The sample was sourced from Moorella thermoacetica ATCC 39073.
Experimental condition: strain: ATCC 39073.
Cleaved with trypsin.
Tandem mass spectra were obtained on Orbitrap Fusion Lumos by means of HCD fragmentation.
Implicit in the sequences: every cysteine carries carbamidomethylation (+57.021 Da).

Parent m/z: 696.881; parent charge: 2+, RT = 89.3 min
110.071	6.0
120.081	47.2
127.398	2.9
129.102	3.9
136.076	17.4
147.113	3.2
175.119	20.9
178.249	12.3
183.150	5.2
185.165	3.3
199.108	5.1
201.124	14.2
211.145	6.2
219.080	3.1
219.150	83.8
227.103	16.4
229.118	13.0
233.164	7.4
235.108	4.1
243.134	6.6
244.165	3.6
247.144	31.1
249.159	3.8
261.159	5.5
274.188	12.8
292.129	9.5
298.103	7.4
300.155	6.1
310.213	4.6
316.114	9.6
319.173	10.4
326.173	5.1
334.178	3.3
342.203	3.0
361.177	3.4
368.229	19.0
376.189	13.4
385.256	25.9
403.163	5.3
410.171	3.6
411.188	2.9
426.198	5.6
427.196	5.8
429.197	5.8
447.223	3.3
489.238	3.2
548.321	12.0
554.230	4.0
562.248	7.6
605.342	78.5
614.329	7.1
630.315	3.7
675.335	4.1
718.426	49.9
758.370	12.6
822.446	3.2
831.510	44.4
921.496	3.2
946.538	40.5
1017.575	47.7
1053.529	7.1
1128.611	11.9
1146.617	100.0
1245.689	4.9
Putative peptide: FVEADLIGYPLR
Confidence: 0.99
Mods: none; Calculated mass: 1391.7449 Da; Explained intensity: 79%; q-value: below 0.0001; Measured neutral mass: 1391.747 Da
Fragment matches: y1 at 175.119; y3 at 385.256; y4 at 548.321; y5 at 605.342; y6 at 718.426; y7 at 831.510; y8 at 946.538; y9 at 1017.575; y10 at 1146.617; y11 at 1245.689; b2 at 247.144; b3 at 376.189; b4 at 447.223; b5 at 562.248; b6 at 675.335; y3-NH3 at 368.229; y10-H2O at 1128.611; a2 at 219.150; int PL-CO at 183.150; int VE-CO at 201.124; int PL at 211.145; int VE at 229.118; int EAD-H2O at 298.103; int VEA at 300.155; int EAD at 316.114; int IGY at 334.178; int DLI at 342.203; int EADL at 429.197; imm(F) at 120.081; imm(Y) at 136.076